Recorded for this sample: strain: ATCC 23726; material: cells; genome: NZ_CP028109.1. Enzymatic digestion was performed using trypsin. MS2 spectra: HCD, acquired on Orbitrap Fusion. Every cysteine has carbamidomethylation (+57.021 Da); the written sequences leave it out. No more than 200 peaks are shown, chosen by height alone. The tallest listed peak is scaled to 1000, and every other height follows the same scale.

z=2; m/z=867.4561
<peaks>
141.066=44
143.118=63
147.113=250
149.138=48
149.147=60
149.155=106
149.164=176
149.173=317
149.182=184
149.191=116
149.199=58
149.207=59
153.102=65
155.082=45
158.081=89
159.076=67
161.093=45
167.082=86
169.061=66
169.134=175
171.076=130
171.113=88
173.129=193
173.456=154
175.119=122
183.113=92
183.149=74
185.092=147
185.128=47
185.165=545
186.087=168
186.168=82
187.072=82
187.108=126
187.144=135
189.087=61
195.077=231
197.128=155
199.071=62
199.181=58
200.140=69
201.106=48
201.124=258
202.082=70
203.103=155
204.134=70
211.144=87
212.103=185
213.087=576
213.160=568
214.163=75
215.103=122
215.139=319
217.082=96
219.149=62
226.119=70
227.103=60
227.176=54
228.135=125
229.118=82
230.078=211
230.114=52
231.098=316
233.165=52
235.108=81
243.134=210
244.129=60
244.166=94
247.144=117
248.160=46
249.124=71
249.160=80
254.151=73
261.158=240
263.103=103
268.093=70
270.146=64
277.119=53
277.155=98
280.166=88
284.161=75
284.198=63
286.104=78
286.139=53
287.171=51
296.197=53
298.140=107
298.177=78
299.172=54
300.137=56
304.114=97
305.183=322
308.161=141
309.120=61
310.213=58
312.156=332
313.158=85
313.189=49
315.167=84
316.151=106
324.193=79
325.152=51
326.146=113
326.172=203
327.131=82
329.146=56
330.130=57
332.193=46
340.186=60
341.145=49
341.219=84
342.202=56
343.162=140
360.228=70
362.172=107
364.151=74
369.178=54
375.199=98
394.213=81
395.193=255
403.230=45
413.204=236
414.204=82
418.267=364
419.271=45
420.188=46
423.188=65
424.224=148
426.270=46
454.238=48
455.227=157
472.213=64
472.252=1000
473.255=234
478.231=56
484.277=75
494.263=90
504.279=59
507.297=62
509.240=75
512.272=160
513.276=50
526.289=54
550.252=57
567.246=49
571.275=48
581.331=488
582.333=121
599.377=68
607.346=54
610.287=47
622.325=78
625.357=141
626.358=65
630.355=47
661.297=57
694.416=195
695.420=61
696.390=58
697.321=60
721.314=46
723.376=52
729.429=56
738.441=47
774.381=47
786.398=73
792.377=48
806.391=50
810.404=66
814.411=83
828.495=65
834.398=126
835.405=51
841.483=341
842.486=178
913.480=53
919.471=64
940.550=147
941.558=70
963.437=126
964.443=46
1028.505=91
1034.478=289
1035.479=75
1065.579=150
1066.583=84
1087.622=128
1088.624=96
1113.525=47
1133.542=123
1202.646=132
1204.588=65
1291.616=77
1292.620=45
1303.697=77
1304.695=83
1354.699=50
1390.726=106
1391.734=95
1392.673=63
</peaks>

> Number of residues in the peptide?
Number of residues: 15.

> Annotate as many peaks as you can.
147.11 (y1 +K) | 248.16 (y2 +T) | 305.18 (y3 +G) | 418.27 (y4 +L) | 581.33 (y5 +Y) | 694.42 (y6 +L) | 841.48 (y7 +F) | 940.55 (y8 +V) | 1087.62 (y9 +F) | 1202.65 (y10 +D) | 1303.70 (y11 +T) | 1390.73 (y12 +S) | 231.10 (b2 +ET) | 287.17 (y3-H2O) | 213.09 (b2-H2O) | 326.17 (b3-H2O) | 413.20 (b4-H2O) | 203.10 (a2) | 286.10 (int(STD-H2O)) | 304.11 (int(STD)) | 360.23 (int(VFL)) | 362.17 (int(DFV)) | 364.15 (int(TDF)) | 394.21 (int(FVF)) | 424.22 (int(FLY)) | 507.30 (int(FVFL)) | 509.24 (int(DFVF)) | 414.20 (b4-H2O M+1) | 419.27 (y4 M+1) | 582.33 (y5 M+1) | 695.42 (y6 M+1) | 842.49 (y7 M+1) | 941.56 (y8 M+1) | 1088.62 (y9 M+1) | 1304.70 (y11 M+1) | 1391.73 (y12 M+1)

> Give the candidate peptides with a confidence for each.
1. ETISTDFVFLYLGTK (firm, 99%)

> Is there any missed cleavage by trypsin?
Missed sites: 0.

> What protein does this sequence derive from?
Pyridine nucleotide-disulfide oxidoreductase (trxB2, D5RD10), residues 224 to 238.

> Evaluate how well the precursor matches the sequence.
The error is +3.1 ppm relative to the theoretical m/z of 867.4535.